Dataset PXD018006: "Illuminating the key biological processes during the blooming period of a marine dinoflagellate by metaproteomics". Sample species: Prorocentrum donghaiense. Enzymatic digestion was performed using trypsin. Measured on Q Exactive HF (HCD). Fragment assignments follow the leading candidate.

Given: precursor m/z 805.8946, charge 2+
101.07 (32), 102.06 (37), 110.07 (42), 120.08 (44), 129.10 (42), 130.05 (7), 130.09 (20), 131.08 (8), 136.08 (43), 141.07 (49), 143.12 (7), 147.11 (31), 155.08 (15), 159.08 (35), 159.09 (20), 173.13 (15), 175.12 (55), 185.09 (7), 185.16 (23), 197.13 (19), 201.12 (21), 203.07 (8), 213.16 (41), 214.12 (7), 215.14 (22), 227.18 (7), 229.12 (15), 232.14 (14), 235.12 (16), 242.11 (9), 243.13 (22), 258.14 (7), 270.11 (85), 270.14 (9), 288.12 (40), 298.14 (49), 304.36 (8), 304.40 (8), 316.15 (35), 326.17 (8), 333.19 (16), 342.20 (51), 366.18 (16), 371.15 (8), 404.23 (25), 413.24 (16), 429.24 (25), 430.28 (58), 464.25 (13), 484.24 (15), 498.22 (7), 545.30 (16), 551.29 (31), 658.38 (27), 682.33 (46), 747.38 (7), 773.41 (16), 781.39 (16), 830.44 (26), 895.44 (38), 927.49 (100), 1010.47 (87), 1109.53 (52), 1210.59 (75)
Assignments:
mz,ion
102.06,imm E
120.08,imm F
131.08,a(2)
141.07,b(2)-18
159.08,b(2)
173.13,TV-28 internal
175.12,y(1)
197.13,LT-18 internal
201.12,TV internal
214.12,NV internal
215.14,LT internal
232.14,y(2)
243.13,EL internal
270.11,b(3)-18
288.12,b(3)
298.14,TVD-18 internal
316.15,TVD internal
333.19,y(3)
404.23,y(4)
429.24,LTVD internal
484.24,b(5)-18
551.29,y(5)
682.33,y(6)
781.39,y(7)
895.44,y(8)
1010.47,y(9)
1109.53,y(10)
1210.59,y(11)
Rank 1: GTELTVDNVMFATGR [99%]
Modified residues: none
Elemental formula: C68H111N19O24S
Theoretical neutral mass: 1609.7770 Da
Precursor error: -1.5 ppm
Matched intensity: 56%
Bond coverage: 13 of 14
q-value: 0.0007
Measured neutral mass: 1609.775 Da